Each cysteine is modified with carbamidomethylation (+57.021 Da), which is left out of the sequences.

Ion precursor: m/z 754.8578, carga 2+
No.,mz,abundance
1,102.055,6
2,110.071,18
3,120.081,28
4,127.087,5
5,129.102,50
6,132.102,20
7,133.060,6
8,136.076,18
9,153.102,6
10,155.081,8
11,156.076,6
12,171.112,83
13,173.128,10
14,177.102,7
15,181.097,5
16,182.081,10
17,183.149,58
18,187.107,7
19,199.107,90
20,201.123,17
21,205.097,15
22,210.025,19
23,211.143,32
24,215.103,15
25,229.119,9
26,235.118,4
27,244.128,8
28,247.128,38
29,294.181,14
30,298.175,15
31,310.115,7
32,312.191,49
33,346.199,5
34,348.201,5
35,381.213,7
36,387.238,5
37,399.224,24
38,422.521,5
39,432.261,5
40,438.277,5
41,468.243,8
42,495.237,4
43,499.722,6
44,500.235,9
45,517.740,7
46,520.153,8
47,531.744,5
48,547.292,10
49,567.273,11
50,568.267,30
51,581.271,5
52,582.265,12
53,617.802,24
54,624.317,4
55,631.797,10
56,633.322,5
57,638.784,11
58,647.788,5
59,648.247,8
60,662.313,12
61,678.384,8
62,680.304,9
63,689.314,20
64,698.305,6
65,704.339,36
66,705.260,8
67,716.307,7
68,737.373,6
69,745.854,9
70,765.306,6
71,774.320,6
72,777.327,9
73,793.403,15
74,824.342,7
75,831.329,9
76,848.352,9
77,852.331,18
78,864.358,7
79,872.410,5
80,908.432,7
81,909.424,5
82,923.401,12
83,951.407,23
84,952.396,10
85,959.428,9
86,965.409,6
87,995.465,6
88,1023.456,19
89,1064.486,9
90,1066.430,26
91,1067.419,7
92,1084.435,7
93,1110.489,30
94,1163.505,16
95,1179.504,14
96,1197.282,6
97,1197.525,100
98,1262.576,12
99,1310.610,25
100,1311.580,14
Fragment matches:
| m/z | ion |
|---|---|
| 132.102 | y1 |
| 247.128 | y2 |
| 346.199 | y3 |
| 678.384 | y6 |
| 793.403 | y7 |
| 908.432 | y8 |
| 1023.456 | y9 |
| 1110.489 | y10 |
| 1197.525 | y11 |
| 1310.610 | y12 |
| 704.339 | y13^2+ |
| 199.107 | b2 |
| 312.191 | b3 |
| 399.224 | b4 |
| 716.307 | b7 |
| 831.329 | b8 |
| 959.428 | b9 |
| 1163.505 | b11 |
| 582.265 | b11^2+ |
| 1262.576 | b12 |
| 631.797 | b12^2+ |
| 689.314 | b13^2+ |
| 229.119 | y2-18 |
| 1179.504 | y11-18 |
| 181.097 | b2-18 |
| 294.181 | b3-18 |
| 381.213 | b4-18 |
| 468.243 | b5-18 |
| 698.305 | b7-18 |
| 499.722 | b10-18^2+ |
| 680.304 | b13-18^2+ |
| 171.112 | a2 |
| 745.854 | precursor-18^2+ |
| 173.128 | int(IS-28) |
| 177.102 | int(GF-28) |
| 183.149 | int(PI-28) |
| 187.107 | int(VD-28) |
| 201.123 | int(IS) |
| 205.097 | int(GF) |
| 211.143 | int(PI) |
| 215.103 | int(VD) |
| 244.128 | int(DK) |
| 298.175 | int(PIS) |
| 432.261 | int(KGFV) |
| 500.235 | int(PISSD) |
| 120.081 | imm F |
Sequence: TPISSDDDKGFVDL
Confidence in the match: 0.99
Chemical formula: C65H101N15O26
Calculated monoisotopic mass: 1507.7042 Da
Error: -2.1 ppm
Organism: Homo sapiens
Precursor neutral mass: 1507.701 Da

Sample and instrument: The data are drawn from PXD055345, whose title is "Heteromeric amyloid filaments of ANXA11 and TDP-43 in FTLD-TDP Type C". The sample material stems from Homo sapiens. Sarkosyl-insoluble filaments were extracted from cortex of individuals with FTLD-TDP Type C and analysed by chymotryptic peptide mass spectrometry. The aim was to identify the proteins that make up the filaments, including ANXA11 together with TDP-43. Runs are STAGE-tip peptide fractions from two individuals. Sample details: material: prefrontal cortex, sarkosyl-insoluble filament extract; clinical group: FTLD-TDP type C; extract: sarkosyl-insoluble, chymotrypsin digest; fraction: 1. The protease here was chymotrypsin. Instrument = Q Exactive Plus; fragmentation = HCD.